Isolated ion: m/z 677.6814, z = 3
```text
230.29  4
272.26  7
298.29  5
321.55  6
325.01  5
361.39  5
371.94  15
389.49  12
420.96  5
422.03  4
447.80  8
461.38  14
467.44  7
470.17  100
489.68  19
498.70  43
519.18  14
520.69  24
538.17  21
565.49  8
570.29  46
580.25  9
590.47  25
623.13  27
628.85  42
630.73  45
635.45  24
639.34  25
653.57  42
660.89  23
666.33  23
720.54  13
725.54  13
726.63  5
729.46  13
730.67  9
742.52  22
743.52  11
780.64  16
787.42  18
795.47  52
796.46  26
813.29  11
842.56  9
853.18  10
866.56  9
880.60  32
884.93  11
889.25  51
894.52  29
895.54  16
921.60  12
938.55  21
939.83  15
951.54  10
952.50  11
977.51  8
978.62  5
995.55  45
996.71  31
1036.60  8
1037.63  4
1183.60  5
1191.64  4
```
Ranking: {"[+229.1629]-MGFTEVTPVTGAS[+79.9663]LRR": 0.75, "[+229.1629]-MGFTEVTPVT[+79.9663]GASLRR": 0.20}
The peaks do not settle the modification site.
Taxon: Homo sapiens | Observed mass: 2030.022 Da
Explained peaks for the first candidate:
- 321.55: y6-H3PO4^2+
- 361.39: b1
- 371.94: y7-H3PO4^2+
- 420.96: y7^2+
- 447.80: b6^2+
- 461.38: y8-H2O^2+
- 470.17: y8^2+ or y9-H3PO4^2+
- 519.18: y9^2+
- 520.69: y10-H3PO4^2+
- 565.49: b3
- 666.33: b4
- 742.52: y7-H3PO4
- 743.52: y7-H3PO4 isotope
- 795.47: b5
- 796.46: b5 isotope
- 866.56: a6
- 894.52: b6
- 895.54: b6 isotope
- 938.55: y9-H3PO4
- 977.51: b7-H2O
- 978.62: b7-H2O isotope
- 995.55: b7
- 996.71: b7 isotope
- 1036.60: y9
- 1037.63: y9 isotope
- 1191.64: b9

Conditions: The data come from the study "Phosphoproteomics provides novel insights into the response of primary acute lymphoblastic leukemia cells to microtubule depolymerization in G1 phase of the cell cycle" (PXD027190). Sample source (organism): Homo sapiens. Sample conditions: strain: ALL-5 primary acute lymphoblastic leukemia cells; material: cells (G1 phase, elutriated); health: acute lymphoblastic leukemia; medium: Iscove's Modified Dulbecco's Medium with supplements; extract: phosphopeptide enriched (TiO2 and Fe-NTA). The enzyme used for digestion was trypsin. Analysis was carried out on Orbitrap Fusion Lumos. Fragment masses are of low resolution, good to about 0.5 m/z.